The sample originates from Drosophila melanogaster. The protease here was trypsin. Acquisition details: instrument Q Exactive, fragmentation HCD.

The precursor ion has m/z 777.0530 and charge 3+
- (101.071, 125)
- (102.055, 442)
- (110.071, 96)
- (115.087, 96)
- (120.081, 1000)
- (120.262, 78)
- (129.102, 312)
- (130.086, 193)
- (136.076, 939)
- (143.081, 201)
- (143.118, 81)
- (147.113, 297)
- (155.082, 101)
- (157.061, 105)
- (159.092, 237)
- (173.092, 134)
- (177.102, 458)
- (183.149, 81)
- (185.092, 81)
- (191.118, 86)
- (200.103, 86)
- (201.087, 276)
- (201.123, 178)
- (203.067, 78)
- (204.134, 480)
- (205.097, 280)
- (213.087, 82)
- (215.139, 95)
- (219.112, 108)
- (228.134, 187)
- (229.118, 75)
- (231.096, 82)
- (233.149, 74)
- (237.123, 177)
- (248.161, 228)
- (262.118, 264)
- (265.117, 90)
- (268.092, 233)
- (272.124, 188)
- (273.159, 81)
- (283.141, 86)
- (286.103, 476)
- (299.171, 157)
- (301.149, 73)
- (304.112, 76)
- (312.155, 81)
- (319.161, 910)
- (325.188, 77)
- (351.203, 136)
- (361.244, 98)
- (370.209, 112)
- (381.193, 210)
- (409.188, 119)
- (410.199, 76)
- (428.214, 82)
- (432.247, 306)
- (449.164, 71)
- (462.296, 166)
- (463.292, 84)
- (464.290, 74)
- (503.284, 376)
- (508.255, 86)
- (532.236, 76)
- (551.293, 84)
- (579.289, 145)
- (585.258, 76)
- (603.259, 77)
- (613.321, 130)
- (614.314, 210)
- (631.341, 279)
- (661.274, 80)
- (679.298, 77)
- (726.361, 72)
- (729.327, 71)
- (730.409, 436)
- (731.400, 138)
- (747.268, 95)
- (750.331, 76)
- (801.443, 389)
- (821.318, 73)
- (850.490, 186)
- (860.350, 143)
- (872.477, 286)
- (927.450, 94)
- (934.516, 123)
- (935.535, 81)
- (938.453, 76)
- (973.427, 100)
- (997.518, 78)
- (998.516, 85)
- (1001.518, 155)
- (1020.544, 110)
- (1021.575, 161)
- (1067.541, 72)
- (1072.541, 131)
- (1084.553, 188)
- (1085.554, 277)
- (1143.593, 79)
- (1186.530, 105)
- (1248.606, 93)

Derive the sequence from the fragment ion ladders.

The 3+ precursor at m/z 777.0530 corresponds to a neutral mass of 2328.137 Da.

y ladder, starting at 19.018 for water plus a proton, read from the C-terminus:
y1 147.113: +128.095 = K
y2 204.134: +57.021 = G
y3 319.161: +115.027 = perhaps D
y4 432.247: +113.086 = L/I
y5 503.284: +71.037 = A
y6 631.341: +128.057 = Q
y7 730.409: +99.068 = V
y8 801.443: +71.034 = A
y9 872.477: +71.034 = A
y10 1001.518: +129.041 = E
y12 1143.593: +142.075 = perhaps A + A
Gap from the last y ion to MH+: 1185.55 = a gap, left open

From a start of one proton (1.007), the b ions read from the N-terminal end:
b2 205.097: +204.090 = maybe F + G; order not shown
b3 262.118: +57.021 = G
b4 409.188: +147.070 = F
b5 508.255: +99.067 = V
b6 579.289: +71.034 = A
b7 726.361: +147.072 = F
b 1186.530: +460.169 = a gap, left open

The steps fix <gap 204.090>GFVAF<gap 460.169><gap 142.075>EAAVQAL<gap 115.027>GK, where a mass stands for residues that they leave open. Leu and Ile weigh the same, so both are written L.

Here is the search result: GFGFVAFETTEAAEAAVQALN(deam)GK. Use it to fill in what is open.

The gap of 204.090 is GF, calculated 204.090.
The gap of 460.169 is ETTE, calculated 460.181.
The gap of 142.075 is AA, calculated 142.074.
The gap of 115.027 is N(deam), calculated 115.027.
The peptide's calculated mass is 2328.127 Da.

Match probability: 0.99
Marked peaks: 147.113 -> y1; 204.134 -> y2; 319.161 -> y3; 432.247 -> y4; 503.284 -> y5; 631.341 -> y6; 730.409 -> y7; 801.443 -> y8; 872.477 -> y9; 1001.518 -> y10; 1143.593 -> y12; 205.097 -> b2; 262.118 -> b3; 409.188 -> b4; 508.255 -> b5; 579.289 -> b6; 726.361 -> b7; 1186.530 -> b11; 129.102 -> y1-H2O; 130.086 -> y1-NH3; 301.149 -> y3-H2O; 614.314 -> y6-NH3; 177.102 -> a2; 381.193 -> a4; 551.293 -> a6; 272.124 -> internal EAA; 299.171 -> internal AVQ; 370.209 -> internal AAVQ; 428.214 -> internal QALN(deam); 101.071 -> imm Q; 102.055 -> imm E; 120.081 -> imm F